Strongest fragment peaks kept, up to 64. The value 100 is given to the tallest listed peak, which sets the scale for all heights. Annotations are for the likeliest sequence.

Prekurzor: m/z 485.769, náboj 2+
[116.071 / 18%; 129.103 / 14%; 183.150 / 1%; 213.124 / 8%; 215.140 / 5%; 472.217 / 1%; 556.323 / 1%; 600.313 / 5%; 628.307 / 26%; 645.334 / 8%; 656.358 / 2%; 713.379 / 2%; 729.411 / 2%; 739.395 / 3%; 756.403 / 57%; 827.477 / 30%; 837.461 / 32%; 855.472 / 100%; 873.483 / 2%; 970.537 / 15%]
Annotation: [(116.071, "y1 +P"), (215.140, "y2 +V"), (472.217, "b4"), (628.307, "b6 +GV"), (756.403, "b7 +K"), (855.472, "b8 +V"), (837.461, "b8-H2O"), (600.313, "a6"), (827.477, "a8"), (970.537, "precursor")]
Assignment: AERDGVKVP 99%
Monoisotopic mass: 969.5243 Da | Intensity explained: 87% | Backbone bonds with an ion: 4 of 8 | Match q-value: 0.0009 | Measured neutral mass: 969.523 Da | Order taken from the database: A1-D4, G5-V6

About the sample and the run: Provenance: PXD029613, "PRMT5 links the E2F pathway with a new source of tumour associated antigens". organism=Homo sapiens. Measurement was carried out with no protease digestion. The mass spectrometer was Orbitrap Fusion Lumos.